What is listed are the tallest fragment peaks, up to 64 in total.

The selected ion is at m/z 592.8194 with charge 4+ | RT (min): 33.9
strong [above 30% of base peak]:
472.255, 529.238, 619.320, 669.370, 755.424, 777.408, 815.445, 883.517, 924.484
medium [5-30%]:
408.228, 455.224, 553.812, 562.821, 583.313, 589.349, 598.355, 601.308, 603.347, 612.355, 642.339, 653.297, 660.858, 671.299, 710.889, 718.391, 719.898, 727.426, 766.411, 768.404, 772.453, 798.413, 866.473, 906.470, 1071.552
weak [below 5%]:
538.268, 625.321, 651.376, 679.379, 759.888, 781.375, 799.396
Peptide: RWADIIKPGSVNTDPVFPNNK - 99%
PTMs: none; Molecular formula: C107H166N30O31; Calculated monoisotopic mass: 2367.2335 Da; Precursor error: +6.3 ppm; Share of listed intensity explained: 76%; Backbone bonds with an ion: 11 of 20; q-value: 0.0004; Measured neutral mass: 2367.248 Da
Ions assigned: {"y7++": 408.23, "y4-NH3": 455.22, "y4": 472.26, "b10-H2O++": 553.81, "b10++": 562.82, "b11-H2O++": 603.35, "b11++": 612.36, "y5": 619.32, "b5-NH3": 625.32, "b5": 642.34, "b12-NH3++": 660.86, "b12++": 669.37, "b13-H2O++": 710.89, "y6": 718.39, "b13++": 719.90, "a6": 727.43, "b6": 755.42, "b14-H2O++": 768.40, "b14++": 777.41, "y7-NH3": 798.41, "y7": 815.45, "b16-H2O++": 866.47, "b7": 883.52}

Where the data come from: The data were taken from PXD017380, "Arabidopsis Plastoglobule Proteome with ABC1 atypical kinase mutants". Sample species: Arabidopsis thaliana. Experimental condition: strain: Col-0; time: 2.5 weeks growth; medium: soil, 16 hour photoperiod. Digestion of the proteins employed trypsin. Acquisition was done on Q Exactive.